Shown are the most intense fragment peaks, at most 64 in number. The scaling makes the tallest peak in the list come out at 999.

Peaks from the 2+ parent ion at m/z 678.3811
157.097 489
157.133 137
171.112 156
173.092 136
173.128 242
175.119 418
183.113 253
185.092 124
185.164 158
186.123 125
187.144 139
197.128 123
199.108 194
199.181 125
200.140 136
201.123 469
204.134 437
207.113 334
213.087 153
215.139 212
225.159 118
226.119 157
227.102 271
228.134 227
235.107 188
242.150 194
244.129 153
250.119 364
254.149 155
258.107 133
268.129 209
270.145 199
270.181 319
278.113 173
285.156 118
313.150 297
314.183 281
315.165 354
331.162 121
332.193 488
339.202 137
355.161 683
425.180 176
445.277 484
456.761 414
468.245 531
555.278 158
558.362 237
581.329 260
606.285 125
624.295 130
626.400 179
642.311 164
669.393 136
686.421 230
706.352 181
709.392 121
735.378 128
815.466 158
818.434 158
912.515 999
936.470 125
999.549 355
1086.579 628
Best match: GVISSPEQLIQGK 99%
Calculated monoisotopic mass: 1354.7456 Da; Explained intensity: 49%; Bond coverage: 10 of 12; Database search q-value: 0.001
Matched peaks: y8+ (912.515), int(PEQ) (355.161), y10+ (1086.579), int(PEQL) (468.245), b2+ (157.097), y3+ (332.193), y4+ (445.277), y2+ (204.134), y8++ (456.761), y9+ (999.549), y3-NH3+ (315.165), b3+ (270.181), y3-H2O+ (314.183), int(PEQLI) (581.329), y5+ (558.362), y6+ (686.421), y7+ (815.466), b4-H2O+ (339.202), y6-NH3+ (669.393), y2-H2O+ (186.123), int(PEQLIQ) (709.392)

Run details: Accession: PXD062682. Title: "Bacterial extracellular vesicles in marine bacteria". The digesting enzyme was trypsin. Acquired on Q Exactive HF with HCD.